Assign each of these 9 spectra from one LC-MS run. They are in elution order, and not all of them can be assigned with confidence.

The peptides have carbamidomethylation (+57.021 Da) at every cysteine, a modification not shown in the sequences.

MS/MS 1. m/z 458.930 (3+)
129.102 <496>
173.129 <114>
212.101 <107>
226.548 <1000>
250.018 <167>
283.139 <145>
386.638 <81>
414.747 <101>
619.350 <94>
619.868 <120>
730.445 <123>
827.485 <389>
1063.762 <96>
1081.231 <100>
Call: HPNAKPWQIRK
Match confidence: fairly confident, 90%
Could also be: none in contention
Assignments:
m/z 129.102: y1-H2O
m/z 619.350: y10(2+)
m/z 730.445: y5
m/z 827.485: y6

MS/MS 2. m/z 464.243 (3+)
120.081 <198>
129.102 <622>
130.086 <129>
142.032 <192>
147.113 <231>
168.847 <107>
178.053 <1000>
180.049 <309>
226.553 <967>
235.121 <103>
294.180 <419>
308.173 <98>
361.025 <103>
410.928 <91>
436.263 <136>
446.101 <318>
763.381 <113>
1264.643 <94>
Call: KAVHIM[Oxidation]ATGGDFK
Match confidence: fairly confident, 90%
Could also be: none in contention
Assignments:
m/z 120.081: imm(F)
m/z 129.102: y1-H2O
m/z 130.086: y1-NH3
m/z 147.113: y1
m/z 294.180: y2
m/z 308.173: int AVH
m/z 436.263: b4

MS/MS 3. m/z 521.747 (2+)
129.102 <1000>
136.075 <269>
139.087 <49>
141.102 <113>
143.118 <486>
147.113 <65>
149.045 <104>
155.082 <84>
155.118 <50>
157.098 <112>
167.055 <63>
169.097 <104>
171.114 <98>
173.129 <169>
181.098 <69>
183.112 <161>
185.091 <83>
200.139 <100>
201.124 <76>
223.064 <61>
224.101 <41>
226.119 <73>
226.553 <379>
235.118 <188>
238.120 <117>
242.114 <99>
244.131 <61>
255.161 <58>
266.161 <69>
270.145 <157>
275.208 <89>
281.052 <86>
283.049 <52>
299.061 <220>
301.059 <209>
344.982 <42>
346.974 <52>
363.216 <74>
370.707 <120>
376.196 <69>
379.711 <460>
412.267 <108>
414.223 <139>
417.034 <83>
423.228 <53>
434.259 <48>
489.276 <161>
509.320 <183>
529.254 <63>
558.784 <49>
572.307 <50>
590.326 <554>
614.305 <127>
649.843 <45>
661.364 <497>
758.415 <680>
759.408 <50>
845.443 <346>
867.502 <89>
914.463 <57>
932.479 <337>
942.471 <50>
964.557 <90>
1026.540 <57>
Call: no peptide assigned

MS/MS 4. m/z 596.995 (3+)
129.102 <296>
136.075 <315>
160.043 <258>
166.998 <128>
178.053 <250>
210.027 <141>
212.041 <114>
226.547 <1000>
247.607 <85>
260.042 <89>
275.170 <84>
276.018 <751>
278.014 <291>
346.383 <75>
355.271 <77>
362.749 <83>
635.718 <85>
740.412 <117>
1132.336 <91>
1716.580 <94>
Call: KLIVTMYAESQLHAGK
Match confidence: tentative, 60%
Could also be: none in contention
Assignments:
m/z 129.102: y1-H2O
m/z 136.075: imm(Y)
m/z 275.170: y3
m/z 355.271: b3
m/z 740.412: y7

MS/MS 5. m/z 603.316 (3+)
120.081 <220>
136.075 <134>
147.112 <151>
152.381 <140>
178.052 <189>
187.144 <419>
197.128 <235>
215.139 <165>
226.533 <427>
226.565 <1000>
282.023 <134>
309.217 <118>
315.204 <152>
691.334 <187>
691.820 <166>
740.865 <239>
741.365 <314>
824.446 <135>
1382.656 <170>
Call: no confident match

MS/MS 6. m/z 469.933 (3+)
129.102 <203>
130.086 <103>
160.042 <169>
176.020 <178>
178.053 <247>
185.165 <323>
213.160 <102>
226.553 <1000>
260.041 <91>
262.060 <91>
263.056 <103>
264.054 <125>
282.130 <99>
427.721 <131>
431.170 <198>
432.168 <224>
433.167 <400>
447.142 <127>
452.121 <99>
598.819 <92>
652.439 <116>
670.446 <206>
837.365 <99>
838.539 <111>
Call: unidentified

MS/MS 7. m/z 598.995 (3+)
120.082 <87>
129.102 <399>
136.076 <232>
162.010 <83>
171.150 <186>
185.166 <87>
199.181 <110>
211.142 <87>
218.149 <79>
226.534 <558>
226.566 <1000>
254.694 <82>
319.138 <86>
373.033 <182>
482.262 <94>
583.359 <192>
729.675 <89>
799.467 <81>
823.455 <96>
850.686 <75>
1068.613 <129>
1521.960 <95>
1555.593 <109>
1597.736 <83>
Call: KVQNLPYEEIVTYAK
Match confidence: fairly confident, 85%
Could also be: none in contention
Assignments:
m/z 129.102: y1-H2O
m/z 136.076: imm(Y)
m/z 211.142: b2-NH3
m/z 218.149: y2
m/z 482.262: y4
m/z 583.359: b5
m/z 823.455: y7

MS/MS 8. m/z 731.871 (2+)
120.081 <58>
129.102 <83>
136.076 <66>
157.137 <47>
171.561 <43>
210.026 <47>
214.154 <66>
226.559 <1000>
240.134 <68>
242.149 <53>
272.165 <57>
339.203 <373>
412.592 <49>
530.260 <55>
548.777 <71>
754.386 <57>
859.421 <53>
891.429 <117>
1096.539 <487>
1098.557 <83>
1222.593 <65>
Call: unidentified

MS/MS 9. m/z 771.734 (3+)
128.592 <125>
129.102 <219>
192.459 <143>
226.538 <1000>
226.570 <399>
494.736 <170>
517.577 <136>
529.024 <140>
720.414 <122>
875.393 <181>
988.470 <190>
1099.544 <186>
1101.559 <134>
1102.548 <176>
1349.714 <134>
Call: MRESELEILLNEYSSIMKK
Match confidence: tentative, 60%
Could also be: none in contention
Assignments:
m/z 129.102: y1-H2O
m/z 494.736: b8(2+)
m/z 875.393: b7
m/z 988.470: b8
m/z 1099.544: y9
m/z 1101.559: b9

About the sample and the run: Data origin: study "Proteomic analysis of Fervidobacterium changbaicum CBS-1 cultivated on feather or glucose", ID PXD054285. The sample comes from Fervidobacterium changbaicum. Conditions of this sample: strain: CBS-1; genome: CP026721. Protein digestion was performed with trypsin. Note that the instrument was Orbitrap Exploris 480.